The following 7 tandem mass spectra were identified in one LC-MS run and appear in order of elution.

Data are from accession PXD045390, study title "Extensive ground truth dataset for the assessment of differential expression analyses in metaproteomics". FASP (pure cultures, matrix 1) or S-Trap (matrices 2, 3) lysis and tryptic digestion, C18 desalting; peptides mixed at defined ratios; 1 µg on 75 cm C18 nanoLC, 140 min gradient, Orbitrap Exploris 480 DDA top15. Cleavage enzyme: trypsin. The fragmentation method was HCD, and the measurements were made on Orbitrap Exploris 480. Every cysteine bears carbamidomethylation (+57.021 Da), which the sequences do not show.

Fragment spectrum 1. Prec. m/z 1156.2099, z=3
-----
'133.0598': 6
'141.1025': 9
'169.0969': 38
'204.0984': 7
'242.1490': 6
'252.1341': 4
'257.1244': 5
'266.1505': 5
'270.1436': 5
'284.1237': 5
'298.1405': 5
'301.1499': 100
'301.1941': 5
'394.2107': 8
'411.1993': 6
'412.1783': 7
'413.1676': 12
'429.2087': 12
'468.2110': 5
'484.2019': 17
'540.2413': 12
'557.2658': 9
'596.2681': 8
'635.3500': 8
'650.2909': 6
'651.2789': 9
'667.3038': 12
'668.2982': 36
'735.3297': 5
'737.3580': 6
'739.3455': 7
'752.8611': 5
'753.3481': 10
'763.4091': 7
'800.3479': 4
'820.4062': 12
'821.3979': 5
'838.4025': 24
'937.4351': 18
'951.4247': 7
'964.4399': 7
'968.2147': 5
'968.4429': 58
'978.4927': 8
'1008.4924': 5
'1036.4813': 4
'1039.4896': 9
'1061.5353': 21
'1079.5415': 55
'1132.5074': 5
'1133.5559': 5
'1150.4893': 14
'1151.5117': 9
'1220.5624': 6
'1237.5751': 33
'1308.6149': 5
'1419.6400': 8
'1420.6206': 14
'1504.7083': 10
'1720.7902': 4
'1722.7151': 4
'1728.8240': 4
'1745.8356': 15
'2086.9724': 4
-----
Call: LQPPAQGAGGTTPPTGDQAPAEDAPTAPADGAQQPAN with an M+1 precursor 90%
Peak annotations:
-----
'133.0598': 6 <y1>
'141.1025': 9 <internal PA-CO>
'169.0969': 38 <internal PA>
'204.0984': 7 <y2>
'242.1490': 6 <b2>
'252.1341': 4 <internal APT-H2O>
'257.1244': 5 <internal QQ>
'266.1505': 5 <internal PPA>
'270.1436': 5 <internal APT>
'284.1237': 5 <y3-NH3>
'298.1405': 5 <internal PAE>
'301.1499': 100 <y3>
'301.1941': 5 <?>
'394.2107': 8 <internal QPPA>
'411.1993': 6 <y4-H2O>
'412.1783': 7 <y4-NH3>
'413.1676': 12 <internal PAED>
'429.2087': 12 <y4>
'468.2110': 5 <internal PPTGD>
'484.2019': 17 <internal PAEDA>
'540.2413': 12 <y5-NH3>
'557.2658': 9 <y5>
'596.2681': 8 <internal PPTGDQ>
'635.3500': 8 <b6>
'650.2909': 6 <?>
'651.2789': 9 <?>
'667.3038': 12 <?>
'668.2982': 36 <y7-NH3>
'735.3297': 5 <?>
'737.3580': 6 <?>
'739.3455': 7 <?>
'752.8611': 5 <?>
'753.3481': 10 <?>
'763.4091': 7 <b8>
'800.3479': 4 <y8>
'820.4062': 12 <?>
'821.3979': 5 <?>
'838.4025': 24 <?>
'937.4351': 18 <?>
'951.4247': 7 <y10-NH3>
'964.4399': 7 <?>
'968.2147': 5 <?>
'968.4429': 58 <y10>
'978.4927': 8 <b11>
'1008.4924': 5 <?>
'1036.4813': 4 <?>
'1039.4896': 9 <y11>
'1061.5353': 21 <b12-H2O>
'1079.5415': 55 <b12>
'1132.5074': 5 <?>
'1133.5559': 5 <?>
'1150.4893': 14 <?>
'1151.5117': 9 <?>
'1220.5624': 6 <y13-NH3>
'1237.5751': 33 <y13>
'1308.6149': 5 <y14>
'1419.6400': 8 <?>
'1420.6206': 14 <?>
'1504.7083': 10 <?>
'1720.7902': 4 <y18>
'1722.7151': 4 <?>
'1728.8240': 4 <b19-NH3>
'1745.8356': 15 <b19>
'2086.9724': 4 <?>
-----

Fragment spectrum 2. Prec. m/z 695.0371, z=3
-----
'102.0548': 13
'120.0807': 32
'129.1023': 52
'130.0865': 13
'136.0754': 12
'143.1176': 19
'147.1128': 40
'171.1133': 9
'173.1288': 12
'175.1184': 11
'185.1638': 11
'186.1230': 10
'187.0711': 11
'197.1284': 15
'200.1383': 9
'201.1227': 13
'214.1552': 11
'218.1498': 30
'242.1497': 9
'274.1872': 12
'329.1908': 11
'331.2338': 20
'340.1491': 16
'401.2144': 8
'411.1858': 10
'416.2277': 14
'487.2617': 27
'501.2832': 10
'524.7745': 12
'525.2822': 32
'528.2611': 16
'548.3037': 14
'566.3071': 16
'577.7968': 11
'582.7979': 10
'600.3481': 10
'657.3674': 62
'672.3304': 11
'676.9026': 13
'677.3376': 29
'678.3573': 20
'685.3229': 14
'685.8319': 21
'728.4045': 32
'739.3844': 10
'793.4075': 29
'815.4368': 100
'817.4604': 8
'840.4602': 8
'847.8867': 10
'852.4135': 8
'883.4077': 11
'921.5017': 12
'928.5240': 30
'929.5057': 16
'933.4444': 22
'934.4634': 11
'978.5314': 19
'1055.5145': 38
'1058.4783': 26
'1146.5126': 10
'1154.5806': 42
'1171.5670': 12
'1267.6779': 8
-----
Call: KPQFPLN[Deamidated]GGDVISAGIASGPR with an M+1 precursor 90%
Peak annotations:
-----
'102.0548': 13 <?>
'120.0807': 32 <Imm-F>
'129.1023': 52 <?>
'130.0865': 13 <?>
'136.0754': 12 <?>
'143.1176': 19 <?>
'147.1128': 40 <?>
'171.1133': 9 <?>
'173.1288': 12 <?>
'175.1184': 11 <y1>
'185.1638': 11 <?>
'186.1230': 10 <?>
'187.0711': 11 <?>
'197.1284': 15 <?>
'200.1383': 9 <?>
'201.1227': 13 <?>
'214.1552': 11 <?>
'218.1498': 30 <?>
'242.1497': 9 <internal AGI>
'274.1872': 12 <?>
'329.1908': 11 <y3>
'331.2338': 20 <?>
'340.1491': 16 <?>
'401.2144': 8 <?>
'411.1858': 10 <?>
'416.2277': 14 <y4>
'487.2617': 27 <y5>
'501.2832': 10 <b4>
'524.7745': 12 <?>
'525.2822': 32 <?>
'528.2611': 16 <b10 2+>
'548.3037': 14 <?>
'566.3071': 16 <?>
'577.7968': 11 <b11 2+>
'582.7979': 10 <?>
'600.3481': 10 <y6>
'657.3674': 62 <y7>
'672.3304': 11 <?>
'676.9026': 13 <?>
'677.3376': 29 <y15-H2O 2+>
'678.3573': 20 <?>
'685.3229': 14 <?>
'685.8319': 21 <?>
'728.4045': 32 <y8>
'739.3844': 10 <?>
'793.4075': 29 <?>
'815.4368': 100 <y9>
'817.4604': 8 <?>
'840.4602': 8 <?>
'847.8867': 10 <?>
'852.4135': 8 <?>
'883.4077': 11 <?>
'921.5017': 12 <?>
'928.5240': 30 <y10>
'929.5057': 16 <?>
'933.4444': 22 <?>
'934.4634': 11 <?>
'978.5314': 19 <?>
'1055.5145': 38 <b10>
'1058.4783': 26 <?>
'1146.5126': 10 <?>
'1154.5806': 42 <b11>
'1171.5670': 12 <?>
'1267.6779': 8 <b12>
-----

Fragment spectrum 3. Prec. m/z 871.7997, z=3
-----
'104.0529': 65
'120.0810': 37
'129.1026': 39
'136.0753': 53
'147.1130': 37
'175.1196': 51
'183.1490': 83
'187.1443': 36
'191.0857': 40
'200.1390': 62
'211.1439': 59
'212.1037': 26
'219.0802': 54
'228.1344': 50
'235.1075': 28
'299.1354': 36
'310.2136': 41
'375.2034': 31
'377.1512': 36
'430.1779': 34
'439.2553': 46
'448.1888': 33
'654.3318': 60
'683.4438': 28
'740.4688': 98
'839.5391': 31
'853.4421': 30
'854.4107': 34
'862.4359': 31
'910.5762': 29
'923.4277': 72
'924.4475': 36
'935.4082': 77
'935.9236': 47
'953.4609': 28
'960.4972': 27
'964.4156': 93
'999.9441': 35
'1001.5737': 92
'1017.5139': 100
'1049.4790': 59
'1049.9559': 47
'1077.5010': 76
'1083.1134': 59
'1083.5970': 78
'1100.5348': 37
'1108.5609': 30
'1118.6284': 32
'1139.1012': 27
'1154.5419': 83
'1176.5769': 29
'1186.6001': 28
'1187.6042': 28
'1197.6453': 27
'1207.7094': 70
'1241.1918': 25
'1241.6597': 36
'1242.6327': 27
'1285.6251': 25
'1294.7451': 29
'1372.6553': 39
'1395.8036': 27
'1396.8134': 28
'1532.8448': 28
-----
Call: MSGTAYGTVVLHTSPEAAVGGPLAVVK with an M+1 precursor 99%
Peak annotations:
-----
'104.0529': 65 <Imm-M>
'120.0810': 37 <?>
'129.1026': 39 <y1-H2O>
'136.0753': 53 <Imm-Y>
'147.1130': 37 <y1>
'175.1196': 51 <?>
'183.1490': 83 <?>
'187.1443': 36 <?>
'191.0857': 40 <a2>
'200.1390': 62 <?>
'211.1439': 59 <?>
'212.1037': 26 <internal GGP>
'219.0802': 54 <b2>
'228.1344': 50 <internal AVG>
'235.1075': 28 <?>
'299.1354': 36 <?>
'310.2136': 41 <?>
'375.2034': 31 <?>
'377.1512': 36 <b4>
'430.1779': 34 <b5-H2O>
'439.2553': 46 <?>
'448.1888': 33 <b5>
'654.3318': 60 <?>
'683.4438': 28 <y7>
'740.4688': 98 <y8>
'839.5391': 31 <y9>
'853.4421': 30 <?>
'854.4107': 34 <?>
'862.4359': 31 <?>
'910.5762': 29 <y10>
'923.4277': 72 <?>
'924.4475': 36 <?>
'935.4082': 77 <?>
'935.9236': 47 <?>
'953.4609': 28 <?>
'960.4972': 27 <?>
'964.4156': 93 <?>
'999.9441': 35 <?>
'1001.5737': 92 <y21 2+>
'1017.5139': 100 <?>
'1049.4790': 59 <?>
'1049.9559': 47 <?>
'1077.5010': 76 <?>
'1083.1134': 59 <y22 2+>
'1083.5970': 78 <?>
'1100.5348': 37 <?>
'1108.5609': 30 <?>
'1118.6284': 32 <y23 2+>
'1139.1012': 27 <?>
'1154.5419': 83 <?>
'1176.5769': 29 <?>
'1186.6001': 28 <?>
'1187.6042': 28 <?>
'1197.6453': 27 <y25 2+>
'1207.7094': 70 <y13>
'1241.1918': 25 <y26 2+>
'1241.6597': 36 <?>
'1242.6327': 27 <?>
'1285.6251': 25 <?>
'1294.7451': 29 <y14>
'1372.6553': 39 <?>
'1395.8036': 27 <y15>
'1396.8134': 28 <y15 13C>
'1532.8448': 28 <y16>
-----

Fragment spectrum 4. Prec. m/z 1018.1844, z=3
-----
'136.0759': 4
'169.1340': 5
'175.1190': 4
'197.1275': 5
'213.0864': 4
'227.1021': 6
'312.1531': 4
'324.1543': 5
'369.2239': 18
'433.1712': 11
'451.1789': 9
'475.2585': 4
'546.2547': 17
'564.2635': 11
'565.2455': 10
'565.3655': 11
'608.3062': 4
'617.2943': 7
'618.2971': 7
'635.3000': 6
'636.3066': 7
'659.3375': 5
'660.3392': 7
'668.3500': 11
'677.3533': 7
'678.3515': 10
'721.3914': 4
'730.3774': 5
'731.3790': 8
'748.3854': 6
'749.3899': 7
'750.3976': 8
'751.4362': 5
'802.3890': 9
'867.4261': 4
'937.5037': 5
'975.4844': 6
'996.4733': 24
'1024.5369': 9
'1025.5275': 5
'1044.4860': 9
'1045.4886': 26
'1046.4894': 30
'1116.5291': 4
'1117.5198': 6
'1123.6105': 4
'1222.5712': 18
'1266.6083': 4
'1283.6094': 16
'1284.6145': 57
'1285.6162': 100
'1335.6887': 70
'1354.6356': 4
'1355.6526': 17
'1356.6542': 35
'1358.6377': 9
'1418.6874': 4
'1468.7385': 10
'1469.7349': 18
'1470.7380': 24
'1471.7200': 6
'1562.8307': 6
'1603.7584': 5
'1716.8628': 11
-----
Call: ARGPDLDAAEPEPVAGGIPDVSGESVPVPPR with an M+1 precursor 90%
Peak annotations:
-----
'136.0759': 4 <?>
'169.1340': 5 <?>
'175.1190': 4 <y1>
'197.1275': 5 <?>
'213.0864': 4 <?>
'227.1021': 6 <?>
'312.1531': 4 <internal PDV>
'324.1543': 5 <internal PEP>
'369.2239': 18 <y3>
'433.1712': 11 <?>
'451.1789': 9 <?>
'475.2585': 4 <?>
'546.2547': 17 <?>
'564.2635': 11 <?>
'565.2455': 10 <?>
'565.3655': 11 <?>
'608.3062': 4 <?>
'617.2943': 7 <?>
'618.2971': 7 <?>
'635.3000': 6 <?>
'636.3066': 7 <?>
'659.3375': 5 <y13-H2O 2+>
'660.3392': 7 <?>
'668.3500': 11 <y13 2+>
'677.3533': 7 <?>
'678.3515': 10 <?>
'721.3914': 4 <?>
'730.3774': 5 <?>
'731.3790': 8 <?>
'748.3854': 6 <?>
'749.3899': 7 <?>
'750.3976': 8 <?>
'751.4362': 5 <y7>
'802.3890': 9 <b17 2+>
'867.4261': 4 <b9>
'937.5037': 5 <y9>
'975.4844': 6 <?>
'996.4733': 24 <b10>
'1024.5369': 9 <y10>
'1025.5275': 5 <?>
'1044.4860': 9 <?>
'1045.4886': 26 <?>
'1046.4894': 30 <?>
'1116.5291': 4 <?>
'1117.5198': 6 <?>
'1123.6105': 4 <y11>
'1222.5712': 18 <b12>
'1266.6083': 4 <?>
'1283.6094': 16 <b27-H2O 2+>
'1284.6145': 57 <?>
'1285.6162': 100 <?>
'1335.6887': 70 <y13>
'1354.6356': 4 <?>
'1355.6526': 17 <?>
'1356.6542': 35 <?>
'1358.6377': 9 <?>
'1418.6874': 4 <b14>
'1468.7385': 10 <?>
'1469.7349': 18 <?>
'1470.7380': 24 <?>
'1471.7200': 6 <b15-H2O>
'1562.8307': 6 <y16>
'1603.7584': 5 <b17>
'1716.8628': 11 <b18>
-----

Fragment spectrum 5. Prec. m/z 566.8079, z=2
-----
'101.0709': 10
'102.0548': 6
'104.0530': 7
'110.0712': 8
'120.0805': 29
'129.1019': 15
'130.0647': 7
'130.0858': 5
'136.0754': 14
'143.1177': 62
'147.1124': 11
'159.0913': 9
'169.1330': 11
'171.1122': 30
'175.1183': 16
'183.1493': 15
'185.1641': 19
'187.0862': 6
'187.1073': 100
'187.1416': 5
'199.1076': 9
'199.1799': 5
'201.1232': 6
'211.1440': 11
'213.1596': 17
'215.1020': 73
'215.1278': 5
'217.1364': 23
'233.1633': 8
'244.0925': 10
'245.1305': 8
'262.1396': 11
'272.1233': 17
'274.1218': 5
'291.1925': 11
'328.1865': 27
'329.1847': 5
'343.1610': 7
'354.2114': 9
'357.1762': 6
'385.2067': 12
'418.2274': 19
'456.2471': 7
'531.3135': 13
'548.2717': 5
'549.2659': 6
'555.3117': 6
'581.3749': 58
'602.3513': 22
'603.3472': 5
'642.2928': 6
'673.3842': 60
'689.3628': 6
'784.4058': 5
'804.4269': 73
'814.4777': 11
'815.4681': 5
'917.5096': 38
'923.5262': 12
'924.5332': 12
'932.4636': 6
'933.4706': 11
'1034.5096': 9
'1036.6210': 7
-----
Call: DVIMAALGVDK with an M+1 precursor 99%
Peak annotations:
-----
'101.0709': 10 <?>
'102.0548': 6 <?>
'104.0530': 7 <Imm-M>
'110.0712': 8 <?>
'120.0805': 29 <?>
'129.1019': 15 <y1-H2O>
'130.0647': 7 <?>
'130.0858': 5 <y1-NH3>
'136.0754': 14 <?>
'143.1177': 62 <internal LG-CO>
'147.1124': 11 <y1>
'159.0913': 9 <?>
'169.1330': 11 <?>
'171.1122': 30 <internal LG>
'175.1183': 16 <?>
'183.1493': 15 <?>
'185.1641': 19 <internal VI-CO>
'187.0862': 6 <?>
'187.1073': 100 <a2>
'187.1416': 5 <?>
'199.1076': 9 <?>
'199.1799': 5 <?>
'201.1232': 6 <?>
'211.1440': 11 <?>
'213.1596': 17 <internal VI>
'215.1020': 73 <b2>
'215.1278': 5 <?>
'217.1364': 23 <internal IM-CO>
'233.1633': 8 <?>
'244.0925': 10 <?>
'245.1305': 8 <internal IM>
'262.1396': 11 <y2>
'272.1233': 17 <internal GVD>
'274.1218': 5 <internal MAA>
'291.1925': 11 <?>
'328.1865': 27 <b3>
'329.1847': 5 <?>
'343.1610': 7 <?>
'354.2114': 9 <?>
'357.1762': 6 <?>
'385.2067': 12 <internal LGVD>
'418.2274': 19 <y4>
'456.2471': 7 <?>
'531.3135': 13 <y5>
'548.2717': 5 <?>
'549.2659': 6 <?>
'555.3117': 6 <?>
'581.3749': 58 <?>
'602.3513': 22 <y6>
'603.3472': 5 <?>
'642.2928': 6 <?>
'673.3842': 60 <y7>
'689.3628': 6 <?>
'784.4058': 5 <?>
'804.4269': 73 <y8>
'814.4777': 11 <?>
'815.4681': 5 <?>
'917.5096': 38 <y9>
'923.5262': 12 <?>
'924.5332': 12 <?>
'932.4636': 6 <?>
'933.4706': 11 <?>
'1034.5096': 9 <?>
'1036.6210': 7 <?>
-----

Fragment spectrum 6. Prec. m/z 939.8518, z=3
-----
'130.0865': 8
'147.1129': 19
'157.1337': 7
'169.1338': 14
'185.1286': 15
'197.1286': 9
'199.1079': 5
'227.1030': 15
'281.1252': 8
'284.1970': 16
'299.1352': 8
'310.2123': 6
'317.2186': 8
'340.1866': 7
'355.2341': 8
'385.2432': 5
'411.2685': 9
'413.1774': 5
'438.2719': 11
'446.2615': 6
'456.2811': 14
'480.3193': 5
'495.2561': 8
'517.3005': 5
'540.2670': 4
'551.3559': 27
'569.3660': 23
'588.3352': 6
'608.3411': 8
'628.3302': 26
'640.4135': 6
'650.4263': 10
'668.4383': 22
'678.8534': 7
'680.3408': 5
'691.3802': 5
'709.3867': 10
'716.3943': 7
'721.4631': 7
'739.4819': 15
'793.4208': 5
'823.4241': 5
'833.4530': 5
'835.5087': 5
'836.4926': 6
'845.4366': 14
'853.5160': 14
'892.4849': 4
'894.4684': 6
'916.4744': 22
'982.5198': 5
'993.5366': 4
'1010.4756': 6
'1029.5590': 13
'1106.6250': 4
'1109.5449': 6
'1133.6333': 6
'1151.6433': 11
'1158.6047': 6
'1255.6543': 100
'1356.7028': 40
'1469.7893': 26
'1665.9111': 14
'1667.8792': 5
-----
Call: ALVATLVANPSNPVLTPEIAEQAAEAVK with an M+1 precursor 99%
Peak annotations:
-----
'130.0865': 8 <y1-NH3>
'147.1129': 19 <y1>
'157.1337': 7 <a2>
'169.1338': 14 <internal PV-CO>
'185.1286': 15 <b2>
'197.1286': 9 <internal PV>
'199.1079': 5 <internal TP>
'227.1030': 15 <internal PE>
'281.1252': 8 <internal NPS-H2O>
'284.1970': 16 <b3>
'299.1352': 8 <internal NPS>
'310.2123': 6 <internal PVL>
'317.2186': 8 <y3>
'340.1866': 7 <internal PEI>
'355.2341': 8 <b4>
'385.2432': 5 <internal LVAT>
'411.2685': 9 <?>
'413.1774': 5 <internal NPSN>
'438.2719': 11 <b5-H2O>
'446.2615': 6 <y4>
'456.2811': 14 <b5>
'480.3193': 5 <?>
'495.2561': 8 <internal PSNPV>
'517.3005': 5 <y5>
'540.2670': 4 <internal PEIAE>
'551.3559': 27 <b6-H2O>
'569.3660': 23 <b6>
'588.3352': 6 <y6>
'608.3411': 8 <internal PSNPVL>
'628.3302': 26 <y12 2+>
'640.4135': 6 <?>
'650.4263': 10 <b7-H2O>
'668.4383': 22 <b7>
'678.8534': 7 <y13 2+>
'680.3408': 5 <?>
'691.3802': 5 <?>
'709.3867': 10 <?>
'716.3943': 7 <y7>
'721.4631': 7 <b8-H2O>
'739.4819': 15 <?>
'793.4208': 5 <?>
'823.4241': 5 <?>
'833.4530': 5 <y16 2+>
'835.5087': 5 <b9-H2O>
'836.4926': 6 <b9-NH3>
'845.4366': 14 <y8>
'853.5160': 14 <b9>
'892.4849': 4 <?>
'894.4684': 6 <?>
'916.4744': 22 <y9>
'982.5198': 5 <y19 2+>
'993.5366': 4 <?>
'1010.4756': 6 <?>
'1029.5590': 13 <y10>
'1106.6250': 4 <?>
'1109.5449': 6 <?>
'1133.6333': 6 <b12-H2O>
'1151.6433': 11 <b12>
'1158.6047': 6 <y11>
'1255.6543': 100 <y12>
'1356.7028': 40 <y13>
'1469.7893': 26 <y14>
'1665.9111': 14 <y16>
'1667.8792': 5 <?>
-----

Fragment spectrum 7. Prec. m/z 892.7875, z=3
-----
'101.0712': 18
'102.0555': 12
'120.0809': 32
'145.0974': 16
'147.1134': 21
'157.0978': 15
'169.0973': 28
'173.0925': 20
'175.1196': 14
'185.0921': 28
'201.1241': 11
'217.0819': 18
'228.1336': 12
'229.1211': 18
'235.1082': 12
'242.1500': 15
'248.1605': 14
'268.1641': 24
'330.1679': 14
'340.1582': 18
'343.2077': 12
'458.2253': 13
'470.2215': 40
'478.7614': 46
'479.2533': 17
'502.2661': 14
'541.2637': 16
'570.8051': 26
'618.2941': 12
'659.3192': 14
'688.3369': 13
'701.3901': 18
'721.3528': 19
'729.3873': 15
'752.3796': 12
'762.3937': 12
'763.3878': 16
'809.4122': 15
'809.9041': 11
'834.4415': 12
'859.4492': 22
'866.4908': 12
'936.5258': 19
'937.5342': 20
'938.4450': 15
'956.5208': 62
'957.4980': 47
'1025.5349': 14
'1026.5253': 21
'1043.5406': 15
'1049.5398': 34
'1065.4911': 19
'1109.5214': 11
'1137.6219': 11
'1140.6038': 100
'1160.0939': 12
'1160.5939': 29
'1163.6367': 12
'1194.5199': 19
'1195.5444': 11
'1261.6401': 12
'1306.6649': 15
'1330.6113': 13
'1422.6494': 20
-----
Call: TGGPEVFDYVEIDLPSPSAGEVQIR with an M+1 precursor 90%
Peak annotations:
-----
'101.0712': 18 <Imm-Q>
'102.0555': 12 <Imm-E>
'120.0809': 32 <Imm-F>
'145.0974': 16 <?>
'147.1134': 21 <?>
'157.0978': 15 <?>
'169.0973': 28 <?>
'173.0925': 20 <?>
'175.1196': 14 <y1>
'185.0921': 28 <?>
'201.1241': 11 <?>
'217.0819': 18 <?>
'228.1336': 12 <?>
'229.1211': 18 <?>
'235.1082': 12 <?>
'242.1500': 15 <?>
'248.1605': 14 <?>
'268.1641': 24 <?>
'330.1679': 14 <?>
'340.1582': 18 <?>
'343.2077': 12 <?>
'458.2253': 13 <?>
'470.2215': 40 <?>
'478.7614': 46 <y9 2+>
'479.2533': 17 <?>
'502.2661': 14 <?>
'541.2637': 16 <b6>
'570.8051': 26 <y11 2+>
'618.2941': 12 <?>
'659.3192': 14 <?>
'688.3369': 13 <b7>
'701.3901': 18 <y6>
'721.3528': 19 <?>
'729.3873': 15 <?>
'752.3796': 12 <?>
'762.3937': 12 <?>
'763.3878': 16 <?>
'809.4122': 15 <?>
'809.9041': 11 <?>
'834.4415': 12 <?>
'859.4492': 22 <?>
'866.4908': 12 <?>
'936.5258': 19 <?>
'937.5342': 20 <?>
'938.4450': 15 <?>
'956.5208': 62 <y9>
'957.4980': 47 <?>
'1025.5349': 14 <y10-H2O>
'1026.5253': 21 <y10-NH3>
'1043.5406': 15 <y10>
'1049.5398': 34 <?>
'1065.4911': 19 <b10>
'1109.5214': 11 <?>
'1137.6219': 11 <?>
'1140.6038': 100 <y11>
'1160.0939': 12 <?>
'1160.5939': 29 <?>
'1163.6367': 12 <?>
'1194.5199': 19 <b11>
'1195.5444': 11 <?>
'1261.6401': 12 <?>
'1306.6649': 15 <?>
'1330.6113': 13 <?>
'1422.6494': 20 <b13>
-----